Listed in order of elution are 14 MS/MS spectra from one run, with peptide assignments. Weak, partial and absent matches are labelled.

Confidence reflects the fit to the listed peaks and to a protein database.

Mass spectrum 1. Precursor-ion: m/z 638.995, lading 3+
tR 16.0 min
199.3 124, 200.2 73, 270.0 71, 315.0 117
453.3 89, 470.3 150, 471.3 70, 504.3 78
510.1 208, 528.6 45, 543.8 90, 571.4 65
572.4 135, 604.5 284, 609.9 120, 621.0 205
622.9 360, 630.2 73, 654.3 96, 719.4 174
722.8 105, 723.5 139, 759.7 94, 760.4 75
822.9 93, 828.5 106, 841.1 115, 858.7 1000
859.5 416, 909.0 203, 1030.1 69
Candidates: no confident match

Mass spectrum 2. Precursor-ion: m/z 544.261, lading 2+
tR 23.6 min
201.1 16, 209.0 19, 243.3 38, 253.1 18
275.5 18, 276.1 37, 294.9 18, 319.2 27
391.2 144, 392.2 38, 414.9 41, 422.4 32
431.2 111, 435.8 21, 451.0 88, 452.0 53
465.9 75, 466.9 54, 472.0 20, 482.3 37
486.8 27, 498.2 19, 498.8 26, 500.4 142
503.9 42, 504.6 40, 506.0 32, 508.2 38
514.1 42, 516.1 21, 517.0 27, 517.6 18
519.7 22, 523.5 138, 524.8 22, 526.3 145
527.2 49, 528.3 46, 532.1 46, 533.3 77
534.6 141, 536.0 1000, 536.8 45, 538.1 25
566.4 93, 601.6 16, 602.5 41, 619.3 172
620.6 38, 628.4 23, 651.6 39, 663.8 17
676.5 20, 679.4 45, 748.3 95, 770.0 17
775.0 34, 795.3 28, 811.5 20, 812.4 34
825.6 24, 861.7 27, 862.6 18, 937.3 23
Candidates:
* EPLEDIDEK: 95%
Formula: C46H74N10O20
Bond coverage: 5 of 8
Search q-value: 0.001
Peaks accounted for: {"276.1": "y2+", "391.2": "y3+", "392.2": "y3+ iso1", "431.2": "y7++", "619.3": "y5+", "679.4": "b6-H2O+", "748.3": "y6+", "812.4": "b7+"}

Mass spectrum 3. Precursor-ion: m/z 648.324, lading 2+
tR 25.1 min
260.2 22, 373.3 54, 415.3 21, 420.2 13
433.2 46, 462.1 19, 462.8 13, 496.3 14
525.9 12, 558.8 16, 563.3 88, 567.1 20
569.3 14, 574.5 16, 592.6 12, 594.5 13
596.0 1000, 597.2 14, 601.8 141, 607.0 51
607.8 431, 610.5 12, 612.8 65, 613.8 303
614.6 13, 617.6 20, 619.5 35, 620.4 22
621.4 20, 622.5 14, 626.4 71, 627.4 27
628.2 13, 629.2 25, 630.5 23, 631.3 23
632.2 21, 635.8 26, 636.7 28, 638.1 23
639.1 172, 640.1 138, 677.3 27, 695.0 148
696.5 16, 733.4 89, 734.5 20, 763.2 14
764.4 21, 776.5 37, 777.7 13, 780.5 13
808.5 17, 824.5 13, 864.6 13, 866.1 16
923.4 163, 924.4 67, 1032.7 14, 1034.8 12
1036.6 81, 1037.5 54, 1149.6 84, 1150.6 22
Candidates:
* RYQDNMDILK: 80%
Peaks accounted for: {"260.2": "y2+", "373.3": "y3+", "563.3": "b4+", "619.5": "y5+", "639.1": "prec-H2O++", "677.3": "b5+", "733.4": "y6+", "734.5": "y6+ iso1", "923.4": "b7+", "924.4": "b7+ iso1", "1036.6": "b8+", "1037.5": "b8+ iso1", "1149.6": "b9+", "1150.6": "b9+ iso1"}

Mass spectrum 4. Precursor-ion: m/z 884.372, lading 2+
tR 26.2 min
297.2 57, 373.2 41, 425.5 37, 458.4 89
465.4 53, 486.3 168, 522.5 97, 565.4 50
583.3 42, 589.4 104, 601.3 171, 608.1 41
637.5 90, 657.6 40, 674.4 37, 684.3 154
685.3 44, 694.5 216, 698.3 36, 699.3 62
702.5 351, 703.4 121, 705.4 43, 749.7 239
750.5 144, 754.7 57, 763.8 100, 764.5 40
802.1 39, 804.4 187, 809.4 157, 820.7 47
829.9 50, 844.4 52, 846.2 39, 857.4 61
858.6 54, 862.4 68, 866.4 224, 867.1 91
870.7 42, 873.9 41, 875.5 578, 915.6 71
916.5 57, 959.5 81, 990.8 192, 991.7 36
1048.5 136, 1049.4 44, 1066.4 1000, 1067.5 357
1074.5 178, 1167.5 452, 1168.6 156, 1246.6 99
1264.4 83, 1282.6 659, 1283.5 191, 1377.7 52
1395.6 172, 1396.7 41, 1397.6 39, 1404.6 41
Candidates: no reliable match

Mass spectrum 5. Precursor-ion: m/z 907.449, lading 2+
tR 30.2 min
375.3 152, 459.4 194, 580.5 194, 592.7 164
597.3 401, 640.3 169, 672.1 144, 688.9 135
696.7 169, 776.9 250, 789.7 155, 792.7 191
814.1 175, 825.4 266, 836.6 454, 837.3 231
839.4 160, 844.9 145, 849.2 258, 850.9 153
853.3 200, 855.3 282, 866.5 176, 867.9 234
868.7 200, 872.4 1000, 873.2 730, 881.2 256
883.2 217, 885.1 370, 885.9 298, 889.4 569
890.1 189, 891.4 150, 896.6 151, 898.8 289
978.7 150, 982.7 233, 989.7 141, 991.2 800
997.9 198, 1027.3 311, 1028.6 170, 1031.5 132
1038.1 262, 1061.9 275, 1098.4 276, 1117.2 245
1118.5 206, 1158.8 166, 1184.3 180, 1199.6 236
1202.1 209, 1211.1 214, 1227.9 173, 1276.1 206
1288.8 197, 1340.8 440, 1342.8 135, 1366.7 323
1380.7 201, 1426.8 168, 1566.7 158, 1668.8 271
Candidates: no peptide assigned

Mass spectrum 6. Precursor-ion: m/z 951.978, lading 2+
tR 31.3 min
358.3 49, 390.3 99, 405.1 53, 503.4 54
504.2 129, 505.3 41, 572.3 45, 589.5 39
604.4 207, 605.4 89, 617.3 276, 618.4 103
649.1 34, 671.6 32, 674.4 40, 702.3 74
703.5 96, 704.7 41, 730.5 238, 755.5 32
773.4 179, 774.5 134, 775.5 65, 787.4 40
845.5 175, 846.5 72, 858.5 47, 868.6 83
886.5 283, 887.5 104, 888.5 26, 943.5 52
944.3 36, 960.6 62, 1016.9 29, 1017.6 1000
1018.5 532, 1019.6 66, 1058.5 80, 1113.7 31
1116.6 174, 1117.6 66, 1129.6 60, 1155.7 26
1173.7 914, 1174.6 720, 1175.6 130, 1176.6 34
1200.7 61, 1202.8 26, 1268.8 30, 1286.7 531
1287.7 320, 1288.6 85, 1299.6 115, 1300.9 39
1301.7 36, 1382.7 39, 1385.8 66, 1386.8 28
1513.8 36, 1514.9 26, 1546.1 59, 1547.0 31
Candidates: unassigned

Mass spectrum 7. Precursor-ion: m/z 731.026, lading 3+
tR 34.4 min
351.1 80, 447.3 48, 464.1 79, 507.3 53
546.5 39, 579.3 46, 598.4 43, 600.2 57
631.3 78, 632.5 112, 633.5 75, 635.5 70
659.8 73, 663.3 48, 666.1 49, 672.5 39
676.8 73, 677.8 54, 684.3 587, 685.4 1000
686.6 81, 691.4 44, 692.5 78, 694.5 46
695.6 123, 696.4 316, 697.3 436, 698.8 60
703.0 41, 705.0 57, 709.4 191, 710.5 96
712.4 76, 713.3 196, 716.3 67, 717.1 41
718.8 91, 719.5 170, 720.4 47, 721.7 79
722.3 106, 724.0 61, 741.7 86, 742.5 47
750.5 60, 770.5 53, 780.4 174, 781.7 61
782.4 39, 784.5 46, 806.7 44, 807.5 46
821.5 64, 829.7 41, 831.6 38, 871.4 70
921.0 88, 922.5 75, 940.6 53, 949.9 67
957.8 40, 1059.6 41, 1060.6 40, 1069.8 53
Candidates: unidentified

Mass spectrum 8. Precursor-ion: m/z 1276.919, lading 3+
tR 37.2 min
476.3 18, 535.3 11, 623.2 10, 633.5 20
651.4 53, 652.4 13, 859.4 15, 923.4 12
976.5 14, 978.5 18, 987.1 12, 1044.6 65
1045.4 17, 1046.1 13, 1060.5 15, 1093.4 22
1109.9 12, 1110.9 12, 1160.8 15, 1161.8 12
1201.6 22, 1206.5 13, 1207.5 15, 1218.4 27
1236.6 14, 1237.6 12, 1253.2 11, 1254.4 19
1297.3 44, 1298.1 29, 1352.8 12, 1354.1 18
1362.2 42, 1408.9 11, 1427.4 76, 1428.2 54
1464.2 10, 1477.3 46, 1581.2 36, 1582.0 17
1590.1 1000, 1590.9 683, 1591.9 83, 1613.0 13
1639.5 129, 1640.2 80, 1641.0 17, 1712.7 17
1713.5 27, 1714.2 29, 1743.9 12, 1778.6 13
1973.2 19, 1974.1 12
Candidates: no reliable match

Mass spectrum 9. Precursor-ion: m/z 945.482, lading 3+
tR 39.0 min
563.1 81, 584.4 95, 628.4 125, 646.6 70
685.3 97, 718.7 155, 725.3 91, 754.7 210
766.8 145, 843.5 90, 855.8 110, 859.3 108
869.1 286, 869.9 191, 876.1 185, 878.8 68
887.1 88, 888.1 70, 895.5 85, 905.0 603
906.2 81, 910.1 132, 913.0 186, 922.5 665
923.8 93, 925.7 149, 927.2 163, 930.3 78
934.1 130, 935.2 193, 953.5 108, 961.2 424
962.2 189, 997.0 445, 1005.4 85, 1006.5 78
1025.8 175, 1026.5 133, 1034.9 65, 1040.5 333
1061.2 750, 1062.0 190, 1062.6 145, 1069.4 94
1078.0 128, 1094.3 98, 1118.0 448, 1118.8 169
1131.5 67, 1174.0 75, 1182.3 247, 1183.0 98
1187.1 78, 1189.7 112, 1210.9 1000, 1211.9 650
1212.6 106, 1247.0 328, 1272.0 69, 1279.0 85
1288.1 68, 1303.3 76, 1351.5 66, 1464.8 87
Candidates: unknown

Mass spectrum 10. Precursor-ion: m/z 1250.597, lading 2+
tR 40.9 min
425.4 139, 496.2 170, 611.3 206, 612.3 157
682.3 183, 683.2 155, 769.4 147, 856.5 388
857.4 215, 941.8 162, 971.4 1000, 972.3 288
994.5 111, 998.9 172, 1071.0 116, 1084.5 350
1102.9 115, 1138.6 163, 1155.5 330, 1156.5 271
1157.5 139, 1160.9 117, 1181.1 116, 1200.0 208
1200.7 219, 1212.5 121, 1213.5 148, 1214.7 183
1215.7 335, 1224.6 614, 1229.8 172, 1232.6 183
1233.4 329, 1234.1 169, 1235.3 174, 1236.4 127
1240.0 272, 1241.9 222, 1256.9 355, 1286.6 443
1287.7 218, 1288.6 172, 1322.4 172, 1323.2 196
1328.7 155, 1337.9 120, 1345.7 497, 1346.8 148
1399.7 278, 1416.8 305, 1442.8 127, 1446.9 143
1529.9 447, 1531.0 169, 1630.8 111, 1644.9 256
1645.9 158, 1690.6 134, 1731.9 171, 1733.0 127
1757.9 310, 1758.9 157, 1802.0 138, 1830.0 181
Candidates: unidentified

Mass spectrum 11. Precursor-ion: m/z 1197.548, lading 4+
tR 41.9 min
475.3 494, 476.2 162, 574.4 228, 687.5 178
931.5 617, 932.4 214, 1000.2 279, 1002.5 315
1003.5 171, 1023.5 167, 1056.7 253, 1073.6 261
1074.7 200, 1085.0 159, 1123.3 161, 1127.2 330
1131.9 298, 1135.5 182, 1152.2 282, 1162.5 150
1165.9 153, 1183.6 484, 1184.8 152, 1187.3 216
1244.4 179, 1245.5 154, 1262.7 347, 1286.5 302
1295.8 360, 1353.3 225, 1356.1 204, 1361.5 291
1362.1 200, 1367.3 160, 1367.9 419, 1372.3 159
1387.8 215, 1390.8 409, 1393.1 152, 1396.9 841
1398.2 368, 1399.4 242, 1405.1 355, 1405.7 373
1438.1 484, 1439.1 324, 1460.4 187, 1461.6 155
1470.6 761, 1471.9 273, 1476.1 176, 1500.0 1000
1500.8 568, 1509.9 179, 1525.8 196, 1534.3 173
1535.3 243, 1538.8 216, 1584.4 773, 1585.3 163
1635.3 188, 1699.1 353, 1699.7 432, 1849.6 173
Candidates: unidentified

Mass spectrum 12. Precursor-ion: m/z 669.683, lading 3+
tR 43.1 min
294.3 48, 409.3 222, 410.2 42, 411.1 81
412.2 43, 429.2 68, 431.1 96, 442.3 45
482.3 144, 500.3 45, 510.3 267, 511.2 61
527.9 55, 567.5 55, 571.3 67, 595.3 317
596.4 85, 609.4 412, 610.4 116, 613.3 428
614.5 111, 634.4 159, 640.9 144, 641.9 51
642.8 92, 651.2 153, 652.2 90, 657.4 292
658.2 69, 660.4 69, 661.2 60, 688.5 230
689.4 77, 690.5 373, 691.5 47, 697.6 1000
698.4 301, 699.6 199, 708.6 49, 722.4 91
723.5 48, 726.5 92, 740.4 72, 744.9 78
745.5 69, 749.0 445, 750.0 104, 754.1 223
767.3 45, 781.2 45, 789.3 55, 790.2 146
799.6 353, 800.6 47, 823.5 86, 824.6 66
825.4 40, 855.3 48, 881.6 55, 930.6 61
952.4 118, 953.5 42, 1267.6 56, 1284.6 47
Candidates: unidentified

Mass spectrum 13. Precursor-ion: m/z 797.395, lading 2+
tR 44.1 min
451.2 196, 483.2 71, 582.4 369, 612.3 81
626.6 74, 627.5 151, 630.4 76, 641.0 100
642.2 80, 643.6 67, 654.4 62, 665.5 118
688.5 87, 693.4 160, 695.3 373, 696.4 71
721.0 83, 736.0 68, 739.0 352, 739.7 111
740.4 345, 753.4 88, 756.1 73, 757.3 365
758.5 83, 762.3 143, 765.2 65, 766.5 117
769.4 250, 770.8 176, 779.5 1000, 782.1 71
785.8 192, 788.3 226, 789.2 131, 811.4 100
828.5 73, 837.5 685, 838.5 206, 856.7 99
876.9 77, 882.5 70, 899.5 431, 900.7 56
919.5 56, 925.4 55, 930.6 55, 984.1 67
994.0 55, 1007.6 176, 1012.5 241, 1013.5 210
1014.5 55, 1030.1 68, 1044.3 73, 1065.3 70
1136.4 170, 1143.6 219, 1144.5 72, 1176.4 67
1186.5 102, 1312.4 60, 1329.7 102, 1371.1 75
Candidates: unassigned

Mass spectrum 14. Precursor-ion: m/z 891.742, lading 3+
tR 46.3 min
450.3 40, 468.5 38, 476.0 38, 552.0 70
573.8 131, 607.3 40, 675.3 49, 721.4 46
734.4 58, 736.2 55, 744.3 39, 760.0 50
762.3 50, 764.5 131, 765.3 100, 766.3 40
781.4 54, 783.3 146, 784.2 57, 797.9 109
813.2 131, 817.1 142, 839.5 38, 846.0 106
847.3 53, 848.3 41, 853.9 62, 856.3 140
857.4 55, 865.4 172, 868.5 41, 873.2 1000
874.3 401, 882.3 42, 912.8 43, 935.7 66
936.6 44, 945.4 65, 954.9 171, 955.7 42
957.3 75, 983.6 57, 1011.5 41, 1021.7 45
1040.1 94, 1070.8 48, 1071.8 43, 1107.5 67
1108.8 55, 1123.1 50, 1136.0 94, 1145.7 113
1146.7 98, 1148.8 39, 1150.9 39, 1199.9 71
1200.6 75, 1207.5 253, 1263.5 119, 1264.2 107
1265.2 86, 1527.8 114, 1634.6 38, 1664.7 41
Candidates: unknown

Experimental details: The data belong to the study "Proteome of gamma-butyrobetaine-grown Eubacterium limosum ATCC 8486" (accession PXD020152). The sample was prepared from Eubacterium limosum. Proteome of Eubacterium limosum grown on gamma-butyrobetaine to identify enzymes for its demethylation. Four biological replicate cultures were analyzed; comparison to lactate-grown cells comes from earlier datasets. The sample: strain: ATCC 8486; genome: CP019962.1; material: cells; treatment: gamma-butyrobetaine as growth substrate; dose: 50 mM; medium: defined anaerobic low salt medium. The proteins underwent trypsin digestion. The measurements were made on Orbitrap Fusion. Fragment m/z values are accurate only to about 0.5.